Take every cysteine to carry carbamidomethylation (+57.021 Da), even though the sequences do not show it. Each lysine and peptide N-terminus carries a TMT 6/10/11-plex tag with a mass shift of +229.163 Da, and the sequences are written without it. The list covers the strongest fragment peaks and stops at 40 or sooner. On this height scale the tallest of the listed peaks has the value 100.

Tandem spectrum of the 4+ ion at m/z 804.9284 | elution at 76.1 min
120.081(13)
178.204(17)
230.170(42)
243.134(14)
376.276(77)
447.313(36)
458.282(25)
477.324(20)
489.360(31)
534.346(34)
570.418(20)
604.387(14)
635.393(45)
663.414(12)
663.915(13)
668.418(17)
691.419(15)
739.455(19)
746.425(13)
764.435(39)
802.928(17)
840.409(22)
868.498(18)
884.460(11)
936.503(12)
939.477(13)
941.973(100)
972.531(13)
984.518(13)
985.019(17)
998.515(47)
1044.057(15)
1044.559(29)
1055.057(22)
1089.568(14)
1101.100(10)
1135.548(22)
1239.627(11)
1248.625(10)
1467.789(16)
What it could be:
1. EVPLAEAQSLAEHYDILCAIETSAK [high]
Modifications: only the fixed ones
Chemical formula: C136[13C]8H232N32[15N]2O46S
Share of listed intensity explained: 63%
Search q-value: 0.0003
Matched peaks: 230.170 tag ion, 243.134 int IE, 376.276 y1+, 447.313 y2+, 458.282 b2+, 534.346 y3+, 635.393 y4+, 668.418 b4+, 739.455 b5+, 746.425 y5-H2O+, 764.435 y5+, 802.928 b13++, 868.498 b6+, 884.460 b14++, 941.973 b15++, 998.515 b16++, 1055.057 b17++, 1239.627 y20++, 1467.789 b12+

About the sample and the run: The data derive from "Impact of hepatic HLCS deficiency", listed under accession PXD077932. The sample was prepared from Mus musculus. Recorded for this sample: run type: fraction series; material: liver; genotype: Hlcs floxed; time: 24 h fasted; tmt mix: eGFP-injected control and iCre-injected Hlcs liver knockout; fraction: 3. Proteins were digested with trypsin. The fragmentation method was HCD, and the measurements were made on Orbitrap Fusion Lumos.